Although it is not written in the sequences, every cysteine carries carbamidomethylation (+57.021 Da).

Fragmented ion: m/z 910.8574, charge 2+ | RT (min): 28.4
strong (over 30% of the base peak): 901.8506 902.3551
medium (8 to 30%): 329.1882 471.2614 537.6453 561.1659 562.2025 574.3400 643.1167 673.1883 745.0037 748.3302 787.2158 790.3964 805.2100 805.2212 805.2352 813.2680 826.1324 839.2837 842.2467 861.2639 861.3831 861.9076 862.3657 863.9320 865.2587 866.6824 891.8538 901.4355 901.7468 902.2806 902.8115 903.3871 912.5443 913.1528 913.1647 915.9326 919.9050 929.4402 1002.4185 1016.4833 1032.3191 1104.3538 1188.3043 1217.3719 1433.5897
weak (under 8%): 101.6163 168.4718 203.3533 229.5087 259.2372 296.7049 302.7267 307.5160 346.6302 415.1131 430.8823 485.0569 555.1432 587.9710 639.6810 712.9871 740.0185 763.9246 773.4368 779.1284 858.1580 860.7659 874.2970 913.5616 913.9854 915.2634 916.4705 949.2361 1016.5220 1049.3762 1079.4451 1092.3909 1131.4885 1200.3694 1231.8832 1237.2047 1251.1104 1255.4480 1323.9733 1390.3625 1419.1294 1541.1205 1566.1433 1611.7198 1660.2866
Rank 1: EY[Phospho]WMDPEGEM[Oxidation]KPGR 90%
Mods: phosphorylation on Y2 and oxidation on M10
Chemical formula: C75H110N19O28PS2
Calculated mass: 1819.6947 Da
Precursor error: +3.1 ppm
Share of listed intensity explained: 26%
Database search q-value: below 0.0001
Protein: Activated RNA polymerase II transcriptional coactivator p15 (SUB1, P53999)
Location: 87-100
Neutral mass: 1819.700 Da
Marked peaks:
| m/z | ion |
|---|---|
| 329.1882 | y(3) |
| 787.2158 | b(5)-H2O |
| 790.3964 | y(7) |
| 805.2212 | b(5) |
| 901.4355 | y(8)-H2O |
| 901.8506 | parent-H2O 2+ |
| 902.2806 | b(6) |
| 902.3551 | parent-NH3 2+ |
| 1016.4833 | y(9) |
| 1131.4885 | y(10) |
| 1217.3719 | b(9) |

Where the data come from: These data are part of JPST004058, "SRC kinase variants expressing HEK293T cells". Sample source (organism): Homo sapiens. Proteins were cut into peptides with trypsin.